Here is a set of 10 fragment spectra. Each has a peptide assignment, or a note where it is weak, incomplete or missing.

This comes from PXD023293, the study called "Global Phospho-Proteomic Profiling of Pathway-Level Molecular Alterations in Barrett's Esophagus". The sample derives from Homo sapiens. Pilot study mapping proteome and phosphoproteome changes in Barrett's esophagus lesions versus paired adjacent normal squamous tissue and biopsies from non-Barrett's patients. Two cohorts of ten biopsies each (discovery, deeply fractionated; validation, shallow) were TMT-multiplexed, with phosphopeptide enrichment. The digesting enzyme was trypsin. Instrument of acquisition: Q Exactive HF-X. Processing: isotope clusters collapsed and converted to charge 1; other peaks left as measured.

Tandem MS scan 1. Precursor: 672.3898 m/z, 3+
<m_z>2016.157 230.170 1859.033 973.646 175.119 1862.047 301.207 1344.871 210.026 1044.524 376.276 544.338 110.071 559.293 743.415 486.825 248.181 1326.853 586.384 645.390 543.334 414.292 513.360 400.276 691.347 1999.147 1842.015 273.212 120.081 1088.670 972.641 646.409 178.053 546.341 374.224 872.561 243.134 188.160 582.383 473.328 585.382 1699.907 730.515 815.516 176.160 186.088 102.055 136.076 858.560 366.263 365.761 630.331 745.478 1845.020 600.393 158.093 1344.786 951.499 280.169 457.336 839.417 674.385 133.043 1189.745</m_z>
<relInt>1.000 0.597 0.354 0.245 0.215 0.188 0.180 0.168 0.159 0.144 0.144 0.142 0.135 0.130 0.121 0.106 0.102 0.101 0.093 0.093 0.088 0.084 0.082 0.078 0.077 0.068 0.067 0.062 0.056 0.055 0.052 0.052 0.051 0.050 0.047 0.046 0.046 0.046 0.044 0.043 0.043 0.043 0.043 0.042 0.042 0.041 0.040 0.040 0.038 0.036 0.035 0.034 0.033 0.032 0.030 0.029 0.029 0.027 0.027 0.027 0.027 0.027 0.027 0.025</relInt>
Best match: no reliable match

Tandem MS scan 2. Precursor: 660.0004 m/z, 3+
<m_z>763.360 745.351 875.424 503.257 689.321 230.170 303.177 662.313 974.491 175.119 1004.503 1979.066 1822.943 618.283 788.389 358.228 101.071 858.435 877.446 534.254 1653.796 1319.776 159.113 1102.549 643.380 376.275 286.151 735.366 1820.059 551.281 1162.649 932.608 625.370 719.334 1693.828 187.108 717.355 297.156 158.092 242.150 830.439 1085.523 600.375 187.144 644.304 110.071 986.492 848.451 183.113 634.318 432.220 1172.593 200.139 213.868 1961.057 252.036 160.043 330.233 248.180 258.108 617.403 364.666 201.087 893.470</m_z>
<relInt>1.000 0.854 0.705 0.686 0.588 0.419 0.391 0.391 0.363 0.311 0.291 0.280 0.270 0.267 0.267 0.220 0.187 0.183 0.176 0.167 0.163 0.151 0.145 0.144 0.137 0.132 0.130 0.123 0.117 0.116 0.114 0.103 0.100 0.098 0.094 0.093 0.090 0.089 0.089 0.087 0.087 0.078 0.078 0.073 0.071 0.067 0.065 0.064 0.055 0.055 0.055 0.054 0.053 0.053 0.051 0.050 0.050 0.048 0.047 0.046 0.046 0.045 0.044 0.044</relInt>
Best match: [TMT6plex]-ELEAASAC[Carbamidomethyl]LDEARASR
Match confidence: 35%
Alternative assignments: [TMT6plex]-SVQEDWQHFPRYR selected as M+1 (confidence 5%)
Peak labels, taking the likeliest candidate:
y1	175.119
y11++	618.283
y13++	689.321
b6	830.439
y1-NH3	158.092
y14-NH3++	745.351
tag ion	230.170

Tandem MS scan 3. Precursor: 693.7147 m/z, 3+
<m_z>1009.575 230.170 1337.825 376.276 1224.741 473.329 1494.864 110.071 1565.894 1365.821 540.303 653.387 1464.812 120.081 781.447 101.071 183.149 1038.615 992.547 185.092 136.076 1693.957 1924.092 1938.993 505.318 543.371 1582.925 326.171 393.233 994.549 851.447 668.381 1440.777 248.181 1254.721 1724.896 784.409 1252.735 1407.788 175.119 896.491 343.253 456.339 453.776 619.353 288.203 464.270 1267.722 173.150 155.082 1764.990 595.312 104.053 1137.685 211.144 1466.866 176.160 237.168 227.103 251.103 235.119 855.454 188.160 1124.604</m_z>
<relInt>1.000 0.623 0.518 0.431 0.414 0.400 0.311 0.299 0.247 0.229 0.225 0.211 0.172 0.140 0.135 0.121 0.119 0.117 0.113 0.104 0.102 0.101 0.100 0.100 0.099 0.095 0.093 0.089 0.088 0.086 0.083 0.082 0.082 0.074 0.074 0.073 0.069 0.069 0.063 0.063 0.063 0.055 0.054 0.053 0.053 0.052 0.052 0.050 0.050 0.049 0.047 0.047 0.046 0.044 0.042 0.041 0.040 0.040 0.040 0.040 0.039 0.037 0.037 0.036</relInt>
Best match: no reliable match

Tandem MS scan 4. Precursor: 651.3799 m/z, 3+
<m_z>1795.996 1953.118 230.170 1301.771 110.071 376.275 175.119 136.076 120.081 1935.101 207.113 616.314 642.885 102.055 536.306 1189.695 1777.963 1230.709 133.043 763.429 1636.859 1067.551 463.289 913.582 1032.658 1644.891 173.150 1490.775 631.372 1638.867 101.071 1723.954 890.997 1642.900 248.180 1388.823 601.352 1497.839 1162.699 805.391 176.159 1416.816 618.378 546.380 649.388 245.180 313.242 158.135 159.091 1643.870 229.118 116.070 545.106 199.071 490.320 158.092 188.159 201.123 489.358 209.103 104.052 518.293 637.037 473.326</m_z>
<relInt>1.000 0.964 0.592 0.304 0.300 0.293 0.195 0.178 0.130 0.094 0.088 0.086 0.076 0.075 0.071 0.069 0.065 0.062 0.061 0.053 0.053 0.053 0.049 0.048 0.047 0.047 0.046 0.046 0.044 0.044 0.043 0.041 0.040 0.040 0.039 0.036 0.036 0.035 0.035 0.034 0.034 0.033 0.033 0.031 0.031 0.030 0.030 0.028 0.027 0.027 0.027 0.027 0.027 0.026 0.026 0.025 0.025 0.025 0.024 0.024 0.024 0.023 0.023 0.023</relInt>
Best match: unassigned

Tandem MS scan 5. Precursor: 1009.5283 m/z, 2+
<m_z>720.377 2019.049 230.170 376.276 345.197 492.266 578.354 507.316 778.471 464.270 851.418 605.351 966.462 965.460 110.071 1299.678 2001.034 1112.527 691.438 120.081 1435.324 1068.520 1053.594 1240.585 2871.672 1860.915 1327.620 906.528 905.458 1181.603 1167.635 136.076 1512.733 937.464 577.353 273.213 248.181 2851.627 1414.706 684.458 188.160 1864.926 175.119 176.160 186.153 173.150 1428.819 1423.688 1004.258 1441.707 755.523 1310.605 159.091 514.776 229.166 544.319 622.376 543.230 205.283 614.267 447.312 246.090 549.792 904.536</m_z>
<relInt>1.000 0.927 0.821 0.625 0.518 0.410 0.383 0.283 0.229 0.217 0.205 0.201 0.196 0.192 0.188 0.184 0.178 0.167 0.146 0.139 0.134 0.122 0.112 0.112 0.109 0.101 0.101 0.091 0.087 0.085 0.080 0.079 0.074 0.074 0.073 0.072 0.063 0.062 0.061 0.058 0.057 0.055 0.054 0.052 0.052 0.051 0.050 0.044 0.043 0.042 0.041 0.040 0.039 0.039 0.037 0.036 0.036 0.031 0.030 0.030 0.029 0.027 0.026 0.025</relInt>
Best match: [TMT6plex]-DFLDMNFQSLAMK[TMT6plex]
Match confidence: 99%
Modified residues: a TMT 6/10/11-plex tag on the N-terminus and a TMT 6/10/11-plex tag on K13
Peak labels:
y1	376.276
y2	507.316
y3	578.354
y4	691.438
y5	778.471
y6	906.528
y7	1053.594
y8	1167.635
b1	345.197
b2	492.266
b3	605.351
b4	720.377
b5	851.418
b6	965.460
b7	1112.527
b8	1240.585
b9	1327.620
b10-NH3	1423.688
a2	464.270
a3	577.353
a6	937.464
MN internal	246.090
Imm-F	120.081
tag ion	230.170
b6 isotope	966.462

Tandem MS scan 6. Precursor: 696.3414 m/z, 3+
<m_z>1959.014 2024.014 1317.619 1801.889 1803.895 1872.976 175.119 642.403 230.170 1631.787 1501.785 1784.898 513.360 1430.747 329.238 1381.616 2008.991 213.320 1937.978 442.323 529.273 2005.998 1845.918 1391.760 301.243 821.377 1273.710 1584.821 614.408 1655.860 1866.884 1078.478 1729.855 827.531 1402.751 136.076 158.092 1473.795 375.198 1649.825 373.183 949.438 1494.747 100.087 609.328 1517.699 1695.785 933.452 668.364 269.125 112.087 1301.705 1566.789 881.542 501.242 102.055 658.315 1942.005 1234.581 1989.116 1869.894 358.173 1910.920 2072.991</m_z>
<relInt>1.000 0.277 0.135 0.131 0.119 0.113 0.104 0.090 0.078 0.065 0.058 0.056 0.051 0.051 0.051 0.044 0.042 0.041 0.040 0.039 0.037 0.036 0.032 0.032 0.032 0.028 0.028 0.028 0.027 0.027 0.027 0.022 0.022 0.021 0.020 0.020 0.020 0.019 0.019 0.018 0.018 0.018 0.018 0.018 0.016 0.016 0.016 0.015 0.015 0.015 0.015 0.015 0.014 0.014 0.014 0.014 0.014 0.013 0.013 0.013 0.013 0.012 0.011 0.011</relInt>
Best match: [TMT6plex]-VLAEM[Oxidation]REQYEAM[Oxidation]AER
Match confidence: 90%
Modified residues: a TMT 6/10/11-plex tag on the N-terminus, oxidation on M5 and oxidation on M12
Peak labels:
y1	175.119
y3	375.198
b1	329.238
b2	442.323
b3	513.360
b4	642.403
b10	1494.747
y1-NH3	158.092
y3-NH3	358.173
y5-CH4SO	529.273
y6-CH4SO	658.315
y7-CH4SO	821.377
y8-CH4SO	949.438
y9-CH4SO	1078.478
y10-CH4SO	1234.581
y11-CH4SO	1381.616
b6-CH4SO	881.542
b9-CH4SO	1301.705
b10-CH4SO	1430.747
b11-CH4SO	1501.785
b12-NH3	1695.785
a1	301.243
a4	614.408
Imm-E	102.055
Imm-R-NH3	112.087
Imm-Y	136.076
tag ion	230.170

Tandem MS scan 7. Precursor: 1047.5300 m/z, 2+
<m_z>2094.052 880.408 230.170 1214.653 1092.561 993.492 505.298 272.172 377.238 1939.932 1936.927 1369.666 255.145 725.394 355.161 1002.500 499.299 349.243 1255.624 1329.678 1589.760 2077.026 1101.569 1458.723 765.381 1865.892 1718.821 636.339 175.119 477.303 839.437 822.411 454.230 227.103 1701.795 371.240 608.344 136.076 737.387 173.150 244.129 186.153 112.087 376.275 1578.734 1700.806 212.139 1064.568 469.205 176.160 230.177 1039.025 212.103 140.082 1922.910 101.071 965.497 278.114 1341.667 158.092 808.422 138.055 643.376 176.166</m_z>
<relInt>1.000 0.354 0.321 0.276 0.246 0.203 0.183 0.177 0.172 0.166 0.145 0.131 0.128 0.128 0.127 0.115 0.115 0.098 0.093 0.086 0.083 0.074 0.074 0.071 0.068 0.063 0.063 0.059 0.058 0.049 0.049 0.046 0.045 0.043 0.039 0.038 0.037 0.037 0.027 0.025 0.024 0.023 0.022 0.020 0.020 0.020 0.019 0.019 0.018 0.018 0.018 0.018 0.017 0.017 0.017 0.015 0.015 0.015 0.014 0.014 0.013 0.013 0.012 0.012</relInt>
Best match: [TMT6plex]-FQMEDLVYNPEQVPR
Match confidence: 99%
Modified residues: a TMT 6/10/11-plex tag on the N-terminus
Peak labels:
y1	175.119
y2	272.172
y3	371.240
y4	499.299
y6	725.394
y7	839.437
y8	1002.500
y9	1101.569
y10	1214.653
y11	1329.678
y12	1458.723
y13	1589.760
b1	377.238
b2	505.298
b3	636.339
b4	765.381
b5	880.408
b6	993.492
b7	1092.561
b8	1255.624
b9	1369.666
y1-NH3	158.092
y2-NH3	255.145
y7-NH3	822.411
y14-NH3	1700.806
b11-NH3	1578.734
a1	349.243
a2	477.303
a3	608.344
a4	737.387
a6	965.497
a7	1064.568
a9	1341.667
precursor-NH3++	1039.025
precursor	2094.052
NP internal	212.103
PE internal	227.103
YN internal	278.114
PEQ internal	355.161
PEQV internal	454.230
NPEQ internal	469.205
Imm-Q	101.071
Imm-R-NH3	112.087
Imm-Y	136.076
tag ion	230.170
y14-NH3 isotope	1701.795

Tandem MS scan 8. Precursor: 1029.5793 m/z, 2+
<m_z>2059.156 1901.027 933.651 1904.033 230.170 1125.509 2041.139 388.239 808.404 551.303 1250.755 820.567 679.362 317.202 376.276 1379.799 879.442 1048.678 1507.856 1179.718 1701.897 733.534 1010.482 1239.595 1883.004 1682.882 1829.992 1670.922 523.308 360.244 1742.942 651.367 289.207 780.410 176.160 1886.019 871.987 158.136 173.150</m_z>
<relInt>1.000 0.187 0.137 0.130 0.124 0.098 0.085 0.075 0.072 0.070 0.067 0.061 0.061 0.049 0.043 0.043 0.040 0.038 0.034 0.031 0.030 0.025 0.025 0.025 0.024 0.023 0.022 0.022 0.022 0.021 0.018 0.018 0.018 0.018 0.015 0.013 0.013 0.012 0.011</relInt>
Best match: [TMT6plex]-SAYQEAMDISK[TMT6plex]K[TMT6plex]
Match confidence: 99%
Modified residues: a TMT 6/10/11-plex tag on the N-terminus, a TMT 6/10/11-plex tag on K11 and a TMT 6/10/11-plex tag on K12
Peak labels:
y1	376.276
y2	733.534
y3	820.567
y4	933.651
y5	1048.678
y6	1179.718
y7	1250.755
y8	1379.799
y9	1507.856
y10	1670.922
b1	317.202
b2	388.239
b3	551.303
b4	679.362
b5	808.404
b6	879.442
b7	1010.482
b8	1125.509
b11	1682.882
a1	289.207
a2	360.244
a3	523.308
a4	651.367
a5	780.410
tag ion	230.170

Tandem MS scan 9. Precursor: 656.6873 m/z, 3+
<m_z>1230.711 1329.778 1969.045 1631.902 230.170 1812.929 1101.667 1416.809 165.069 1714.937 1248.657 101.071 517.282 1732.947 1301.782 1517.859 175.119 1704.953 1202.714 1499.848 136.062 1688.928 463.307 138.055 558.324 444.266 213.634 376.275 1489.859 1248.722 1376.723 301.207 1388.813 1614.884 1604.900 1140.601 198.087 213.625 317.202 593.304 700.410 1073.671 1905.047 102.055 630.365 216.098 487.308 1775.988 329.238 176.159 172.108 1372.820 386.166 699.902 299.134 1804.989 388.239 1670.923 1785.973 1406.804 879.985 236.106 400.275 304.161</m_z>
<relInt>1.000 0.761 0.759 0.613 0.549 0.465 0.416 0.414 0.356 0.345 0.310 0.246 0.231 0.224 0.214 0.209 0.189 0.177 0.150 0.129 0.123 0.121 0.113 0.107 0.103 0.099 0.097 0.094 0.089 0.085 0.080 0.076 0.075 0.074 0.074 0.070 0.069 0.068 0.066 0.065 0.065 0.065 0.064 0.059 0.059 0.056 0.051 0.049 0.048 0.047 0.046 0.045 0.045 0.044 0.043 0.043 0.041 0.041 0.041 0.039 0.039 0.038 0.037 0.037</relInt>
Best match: unidentified

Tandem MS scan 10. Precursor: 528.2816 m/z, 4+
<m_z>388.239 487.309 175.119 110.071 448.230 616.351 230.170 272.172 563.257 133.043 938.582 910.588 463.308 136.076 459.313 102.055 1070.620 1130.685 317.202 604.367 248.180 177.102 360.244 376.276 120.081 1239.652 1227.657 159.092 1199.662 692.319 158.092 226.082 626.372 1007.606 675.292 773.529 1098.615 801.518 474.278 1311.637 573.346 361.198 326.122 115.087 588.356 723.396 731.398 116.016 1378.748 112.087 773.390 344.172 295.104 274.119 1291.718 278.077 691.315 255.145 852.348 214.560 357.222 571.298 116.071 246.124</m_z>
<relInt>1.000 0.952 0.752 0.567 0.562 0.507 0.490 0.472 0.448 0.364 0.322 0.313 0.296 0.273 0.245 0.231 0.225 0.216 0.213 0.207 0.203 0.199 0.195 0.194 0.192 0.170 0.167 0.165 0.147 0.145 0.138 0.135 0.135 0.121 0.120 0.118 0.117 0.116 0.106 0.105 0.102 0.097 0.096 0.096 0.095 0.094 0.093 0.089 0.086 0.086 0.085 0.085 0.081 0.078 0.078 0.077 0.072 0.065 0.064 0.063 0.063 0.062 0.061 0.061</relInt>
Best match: not identified